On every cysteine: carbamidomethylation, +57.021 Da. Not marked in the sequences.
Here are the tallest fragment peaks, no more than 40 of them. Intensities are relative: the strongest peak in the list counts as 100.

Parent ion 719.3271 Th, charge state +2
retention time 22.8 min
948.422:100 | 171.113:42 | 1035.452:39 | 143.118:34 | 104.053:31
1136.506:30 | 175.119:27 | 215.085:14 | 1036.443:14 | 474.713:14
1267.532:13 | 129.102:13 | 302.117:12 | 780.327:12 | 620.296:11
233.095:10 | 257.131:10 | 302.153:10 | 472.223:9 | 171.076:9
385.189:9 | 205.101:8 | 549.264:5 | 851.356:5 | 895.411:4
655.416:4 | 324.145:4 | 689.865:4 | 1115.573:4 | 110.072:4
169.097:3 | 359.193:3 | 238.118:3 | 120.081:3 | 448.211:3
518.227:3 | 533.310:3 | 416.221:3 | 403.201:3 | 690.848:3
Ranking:
1. AVMTSPACATGTDR (confidence 99%)
Modified residues: only the fixed ones
Chemical formula: C56H96N18O22S2
Theoretical neutral mass: 1436.6388 Da
Precursor error: +0.6 ppm
Matched intensity: 81%
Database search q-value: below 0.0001
Fragment ions:
immonium M	104.053
a2+	143.118
int. PA	169.097
b2+	171.113
y1+	175.119
int. MT-CO	205.101
int. MT-H2O	215.085
int. MT	233.095
b3+	302.153
b4-H2O+	385.189
b4+	403.201
y4+	448.211
b5-H2O+	472.223
y9++	474.713
y10++	518.227
y5+	549.264
y6+	620.296
y7+	780.327
y8+	851.356
y9+	948.422
y10+	1035.452
y11+	1136.506
y12+	1267.532

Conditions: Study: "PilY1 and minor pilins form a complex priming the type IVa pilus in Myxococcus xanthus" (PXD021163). Derived from Myxococcus xanthus DK 1622. The sample: strain: DK1622 derivative. Protease used: trypsin. MS instrument: Q Exactive.